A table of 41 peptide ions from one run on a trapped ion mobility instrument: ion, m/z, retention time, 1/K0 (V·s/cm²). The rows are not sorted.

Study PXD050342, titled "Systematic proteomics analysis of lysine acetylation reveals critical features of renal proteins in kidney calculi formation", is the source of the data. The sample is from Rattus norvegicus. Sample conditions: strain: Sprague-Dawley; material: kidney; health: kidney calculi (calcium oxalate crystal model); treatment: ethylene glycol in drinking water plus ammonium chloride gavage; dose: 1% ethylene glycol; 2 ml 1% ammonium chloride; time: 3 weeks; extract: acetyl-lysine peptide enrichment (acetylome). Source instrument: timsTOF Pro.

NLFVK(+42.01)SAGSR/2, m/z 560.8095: 25.5 min, 1/K0 0.876
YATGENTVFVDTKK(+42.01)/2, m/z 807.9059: 26.8 min, 1/K0 1.074
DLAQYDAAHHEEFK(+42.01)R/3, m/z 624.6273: 19.0 min, 1/K0 0.909
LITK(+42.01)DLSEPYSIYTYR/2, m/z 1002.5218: 46.5 min, 1/K0 1.184
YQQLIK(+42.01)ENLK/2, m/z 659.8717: 27.9 min, 1/K0 0.952
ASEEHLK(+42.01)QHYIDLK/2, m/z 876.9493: 21.8 min, 1/K0 1.153
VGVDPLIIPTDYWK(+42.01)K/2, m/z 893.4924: 52.7 min, 1/K0 1.139
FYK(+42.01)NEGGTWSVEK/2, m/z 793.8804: 28.3 min, 1/K0 1.081
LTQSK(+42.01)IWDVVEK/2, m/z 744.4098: 42.6 min, 1/K0 1.036
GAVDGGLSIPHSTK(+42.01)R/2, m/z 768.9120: 22.2 min, 1/K0 1.096
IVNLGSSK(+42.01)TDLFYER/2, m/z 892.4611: 44.8 min, 1/K0 1.133
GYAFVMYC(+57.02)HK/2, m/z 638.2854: 26.4 min, 1/K0 0.968
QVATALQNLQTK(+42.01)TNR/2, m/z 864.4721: 30.1 min, 1/K0 1.125
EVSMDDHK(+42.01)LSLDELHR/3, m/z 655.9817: 31.4 min, 1/K0 0.929
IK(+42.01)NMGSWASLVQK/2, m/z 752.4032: 43.6 min, 1/K0 1.054
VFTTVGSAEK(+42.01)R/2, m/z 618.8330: 18.9 min, 1/K0 0.950
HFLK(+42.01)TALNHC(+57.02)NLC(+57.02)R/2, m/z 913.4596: 22.7 min, 1/K0 1.180
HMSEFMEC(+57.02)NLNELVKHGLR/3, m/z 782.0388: 41.4 min, 1/K0 0.981
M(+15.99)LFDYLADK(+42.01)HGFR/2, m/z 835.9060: 43.8 min, 1/K0 1.123
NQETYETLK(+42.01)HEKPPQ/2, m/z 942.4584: 19.5 min, 1/K0 1.175
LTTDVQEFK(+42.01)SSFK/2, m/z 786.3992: 41.3 min, 1/K0 1.055
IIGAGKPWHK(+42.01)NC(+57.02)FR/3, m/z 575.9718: 20.2 min, 1/K0 0.861
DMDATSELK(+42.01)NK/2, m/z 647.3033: 19.8 min, 1/K0 0.968
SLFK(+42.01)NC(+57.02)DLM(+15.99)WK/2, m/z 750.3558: 41.5 min, 1/K0 1.022
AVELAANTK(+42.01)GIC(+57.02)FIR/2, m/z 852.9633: 45.0 min, 1/K0 1.105
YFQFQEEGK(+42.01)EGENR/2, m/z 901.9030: 27.7 min, 1/K0 1.107
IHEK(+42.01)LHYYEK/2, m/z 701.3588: 11.8 min, 1/K0 1.031
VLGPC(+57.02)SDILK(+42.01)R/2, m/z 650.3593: 33.0 min, 1/K0 0.983
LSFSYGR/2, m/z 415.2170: 23.5 min, 1/K0 0.791
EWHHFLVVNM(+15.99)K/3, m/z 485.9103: 23.3 min, 1/K0 0.844
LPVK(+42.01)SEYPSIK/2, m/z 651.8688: 30.5 min, 1/K0 0.987
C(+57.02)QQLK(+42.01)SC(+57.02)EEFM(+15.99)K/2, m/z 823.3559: 18.4 min, 1/K0 1.057
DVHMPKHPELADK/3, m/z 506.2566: 12.5 min, 1/K0 0.819
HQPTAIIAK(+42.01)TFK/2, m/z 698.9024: 28.6 min, 1/K0 1.028
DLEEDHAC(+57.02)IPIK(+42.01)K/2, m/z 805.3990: 26.8 min, 1/K0 1.069
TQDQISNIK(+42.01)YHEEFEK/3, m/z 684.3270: 26.7 min, 1/K0 0.943
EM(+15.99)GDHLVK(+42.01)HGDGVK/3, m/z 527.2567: 8.3 min, 1/K0 0.838
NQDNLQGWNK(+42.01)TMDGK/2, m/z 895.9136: 27.9 min, 1/K0 1.096
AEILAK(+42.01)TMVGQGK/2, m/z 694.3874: 32.8 min, 1/K0 1.019
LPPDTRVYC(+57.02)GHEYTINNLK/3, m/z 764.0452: 29.2 min, 1/K0 0.981
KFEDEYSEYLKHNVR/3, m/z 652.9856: 23.3 min, 1/K0 0.911